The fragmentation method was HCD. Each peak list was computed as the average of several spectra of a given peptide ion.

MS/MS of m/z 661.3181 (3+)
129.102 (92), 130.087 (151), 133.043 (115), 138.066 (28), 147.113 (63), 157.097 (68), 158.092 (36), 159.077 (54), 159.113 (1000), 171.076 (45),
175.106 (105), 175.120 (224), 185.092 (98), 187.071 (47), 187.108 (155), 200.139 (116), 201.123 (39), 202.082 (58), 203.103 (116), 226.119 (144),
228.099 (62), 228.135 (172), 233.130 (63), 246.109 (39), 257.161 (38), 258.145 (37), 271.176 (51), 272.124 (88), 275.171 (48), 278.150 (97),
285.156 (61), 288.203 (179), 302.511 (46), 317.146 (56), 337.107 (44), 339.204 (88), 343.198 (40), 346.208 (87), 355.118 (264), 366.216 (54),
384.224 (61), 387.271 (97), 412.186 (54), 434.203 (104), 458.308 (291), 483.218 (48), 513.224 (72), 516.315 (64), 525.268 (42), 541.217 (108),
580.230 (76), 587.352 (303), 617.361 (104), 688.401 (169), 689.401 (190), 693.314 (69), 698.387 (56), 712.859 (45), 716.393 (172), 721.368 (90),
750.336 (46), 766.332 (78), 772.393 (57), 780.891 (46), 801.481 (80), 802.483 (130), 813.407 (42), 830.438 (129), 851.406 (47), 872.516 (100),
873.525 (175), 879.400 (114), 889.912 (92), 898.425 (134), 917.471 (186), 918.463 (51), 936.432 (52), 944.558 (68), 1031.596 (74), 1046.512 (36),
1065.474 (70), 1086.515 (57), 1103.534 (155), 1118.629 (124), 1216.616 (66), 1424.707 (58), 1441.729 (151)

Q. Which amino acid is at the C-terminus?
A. Arginine, written R.

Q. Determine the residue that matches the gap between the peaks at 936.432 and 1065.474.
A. The step is 129.042; glutamate (E) has residue mass 129.043 and matches it.

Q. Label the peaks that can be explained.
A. {"a2+": 159.113, "y5+": 587.352, "y4+": 458.308, "int C(+57.02)GH": 355.118, "y1+": 175.120, "y8+": 917.471, "y2+": 288.203, "y6+": 716.393, "b2+": 187.108, "y10+": 1103.534, "y13+": 1441.729, "int PQ": 226.119, "y16++": 898.425, "y7+": 830.438, "C(cam) immonium": 133.043, "b5+": 541.217, "y3+": 387.271, "y16-NH3++": 889.912, "y13++": 721.368, "int PQL": 339.204, "b7+": 766.332, "a5+": 513.224, "b10+": 1065.474, "y11+": 1216.616, "y13-NH3+": 1424.707, "int SN": 202.082, "y10-NH3+": 1086.515, "y6-H2O+": 698.387, "int GE-CO": 159.077, "b9+": 936.432, "y2-NH3+": 271.176, "y8+ isotope": 918.463, "int GE": 187.071, "y14-H2O++": 780.891, "y13-NH3++": 712.859, "y7-NH3+": 813.407, "int PQLGE": 525.268, "y1-NH3+": 158.092, "y9+": 1046.512}

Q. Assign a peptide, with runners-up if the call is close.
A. SVC(+57.02)GHPQLGESNEEAVIR (99%)

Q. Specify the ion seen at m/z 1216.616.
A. Ion y11+ is the peak at m/z 1216.616: the last 11 residues (LGESNEEAVIR), charge 1+.

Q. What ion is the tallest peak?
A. The peak at m/z 159.113 is assigned to a2+, which represents the first 2 residues (SV), charge 1+, minus CO.

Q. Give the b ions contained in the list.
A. b2, b5, b7, b9 and b10.

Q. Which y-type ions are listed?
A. y1, y2, y3, y4, y5, y6, y7, y8, y9, y10, y11, y13 and y16.